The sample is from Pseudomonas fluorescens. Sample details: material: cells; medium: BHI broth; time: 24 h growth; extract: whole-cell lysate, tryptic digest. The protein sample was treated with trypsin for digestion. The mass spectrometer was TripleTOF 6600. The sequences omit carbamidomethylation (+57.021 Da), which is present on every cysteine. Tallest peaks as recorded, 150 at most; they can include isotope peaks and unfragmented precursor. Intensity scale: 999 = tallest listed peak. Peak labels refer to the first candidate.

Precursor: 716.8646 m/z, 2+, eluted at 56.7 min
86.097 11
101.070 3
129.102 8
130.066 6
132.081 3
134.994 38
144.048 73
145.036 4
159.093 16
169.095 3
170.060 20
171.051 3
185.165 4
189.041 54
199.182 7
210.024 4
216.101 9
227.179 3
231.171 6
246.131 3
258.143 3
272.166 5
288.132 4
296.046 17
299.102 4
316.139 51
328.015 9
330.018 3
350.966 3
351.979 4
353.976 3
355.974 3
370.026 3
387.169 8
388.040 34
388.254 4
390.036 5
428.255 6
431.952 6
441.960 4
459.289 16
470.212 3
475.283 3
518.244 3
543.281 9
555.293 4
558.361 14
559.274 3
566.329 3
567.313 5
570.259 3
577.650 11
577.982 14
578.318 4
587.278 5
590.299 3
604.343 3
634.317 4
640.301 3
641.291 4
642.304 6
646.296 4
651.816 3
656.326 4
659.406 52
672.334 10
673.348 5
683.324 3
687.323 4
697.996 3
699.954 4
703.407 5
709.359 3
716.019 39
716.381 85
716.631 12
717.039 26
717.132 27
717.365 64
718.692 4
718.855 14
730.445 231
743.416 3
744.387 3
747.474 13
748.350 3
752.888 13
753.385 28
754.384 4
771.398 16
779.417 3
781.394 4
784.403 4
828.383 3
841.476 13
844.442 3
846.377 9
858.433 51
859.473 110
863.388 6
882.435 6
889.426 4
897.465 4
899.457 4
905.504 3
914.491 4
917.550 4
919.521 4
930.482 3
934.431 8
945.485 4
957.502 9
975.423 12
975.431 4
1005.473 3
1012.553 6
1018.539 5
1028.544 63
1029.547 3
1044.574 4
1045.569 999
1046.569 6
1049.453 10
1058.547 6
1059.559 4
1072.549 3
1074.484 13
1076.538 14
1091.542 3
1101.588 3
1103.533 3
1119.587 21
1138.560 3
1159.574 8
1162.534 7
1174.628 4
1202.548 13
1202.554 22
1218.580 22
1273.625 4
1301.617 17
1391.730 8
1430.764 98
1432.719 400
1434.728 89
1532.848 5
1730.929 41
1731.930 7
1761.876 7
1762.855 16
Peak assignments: y2 +VI (231.171) | b5 (518.244) | b6 +Q (646.296) | b8 +AE (846.377) | b9 +E (975.423) | b10 +V (1074.484) | b11 +Q (1202.548) | b12 +V (1301.617) | y8-18 (897.465) | b8-18 (828.383) | b12-18^2 (642.304) | a12 (1273.625) | p (1432.719) | immonium L/I (86.097) | immonium Q (101.070)
First choice: GQKGM(+15.99)QAEEVQVI (confidence 90%)
Modified residues: oxidation on M5; Molecular formula: C59H101N17O22S; Calculated monoisotopic mass: 1431.7028 Da; Precursor error: +8.3 ppm; Bond coverage: 7 of 12; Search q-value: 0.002; Residues whose order the peaks leave open: G1-M5, A7-E8